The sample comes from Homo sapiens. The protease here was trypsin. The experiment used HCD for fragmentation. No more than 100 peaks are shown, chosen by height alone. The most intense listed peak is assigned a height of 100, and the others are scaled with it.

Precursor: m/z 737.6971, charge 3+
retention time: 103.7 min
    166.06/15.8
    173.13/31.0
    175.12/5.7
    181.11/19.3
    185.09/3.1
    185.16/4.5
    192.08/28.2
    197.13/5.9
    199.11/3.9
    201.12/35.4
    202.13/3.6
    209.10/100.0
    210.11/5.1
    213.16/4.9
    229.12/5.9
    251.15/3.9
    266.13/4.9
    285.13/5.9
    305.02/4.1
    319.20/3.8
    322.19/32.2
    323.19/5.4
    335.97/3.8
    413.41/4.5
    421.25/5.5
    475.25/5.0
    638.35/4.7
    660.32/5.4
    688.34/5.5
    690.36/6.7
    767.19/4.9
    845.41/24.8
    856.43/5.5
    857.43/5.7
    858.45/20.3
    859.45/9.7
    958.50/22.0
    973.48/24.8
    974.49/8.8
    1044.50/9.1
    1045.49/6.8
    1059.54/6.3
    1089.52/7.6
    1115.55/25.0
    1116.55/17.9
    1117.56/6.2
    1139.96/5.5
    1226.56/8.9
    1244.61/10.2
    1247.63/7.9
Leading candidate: AHIVFDFHQAADGIQEQQR with an M+1 precursor 85%
PTMs: none | Molecular formula: C97H144N30O30 | Calculated mass: 2209.0665 Da | Intensity explained: 54% | Bonds covered: 9 of 18 | Protein match: Adenylosuccinate synthetase isozyme 2 (ADSS2, P30520) | Residues: 133-151
Interpreted peaks: 209.10 is b2, 322.19 is b3, 1115.55 is y10, 973.48 is y8, 858.45 is y7, 181.11 is a2, 1116.55 is y10 isotope, 859.45 is y7 isotope, 1044.50 is y9, 1226.56 is y11-NH3, 1117.56 is y10 2nd isotope, 285.13 is int. FH, 175.12 is y1, 421.25 is b4, 688.34 is y5, 323.19 is b3 isotope, 210.11 is b2 isotope, 475.25 is int. IVFD, 266.13 is int. HQ, 213.16 is int. IV, 185.16 is int. IV-CO, 251.15 is int. HI